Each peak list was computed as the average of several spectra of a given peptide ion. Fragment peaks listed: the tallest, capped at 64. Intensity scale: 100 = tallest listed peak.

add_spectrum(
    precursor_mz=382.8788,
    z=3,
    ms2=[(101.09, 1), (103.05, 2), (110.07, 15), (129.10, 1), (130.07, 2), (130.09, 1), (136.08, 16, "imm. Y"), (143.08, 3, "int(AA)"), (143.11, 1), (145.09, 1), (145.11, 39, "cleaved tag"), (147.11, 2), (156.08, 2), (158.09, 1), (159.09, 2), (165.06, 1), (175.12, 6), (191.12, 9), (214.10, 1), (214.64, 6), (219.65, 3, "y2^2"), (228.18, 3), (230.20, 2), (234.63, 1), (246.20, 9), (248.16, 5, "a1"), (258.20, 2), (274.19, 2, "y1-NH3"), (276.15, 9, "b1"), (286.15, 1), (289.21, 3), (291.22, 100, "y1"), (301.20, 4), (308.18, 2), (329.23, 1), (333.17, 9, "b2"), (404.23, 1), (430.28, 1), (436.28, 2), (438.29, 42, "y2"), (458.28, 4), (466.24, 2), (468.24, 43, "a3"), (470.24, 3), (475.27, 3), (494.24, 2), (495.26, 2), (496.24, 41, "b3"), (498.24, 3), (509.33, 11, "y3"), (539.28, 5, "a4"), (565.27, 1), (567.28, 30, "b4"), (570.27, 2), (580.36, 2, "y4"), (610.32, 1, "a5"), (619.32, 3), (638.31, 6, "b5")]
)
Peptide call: [+144.1021]-MGYAAAFK[+144.1021]
Estimated probability: 0.99
Modifications: an iTRAQ 4-plex tag on the N-terminus and an iTRAQ 4-plex tag on K8; Molecular formula: C48[13C]6H83N11[15N]2O12S; Calculated mass: 1145.6147 Da; Bonds covered: 7 of 7

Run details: The biological source of the sample is Plasmodium falciparum. Fragmentation was carried out by HCD.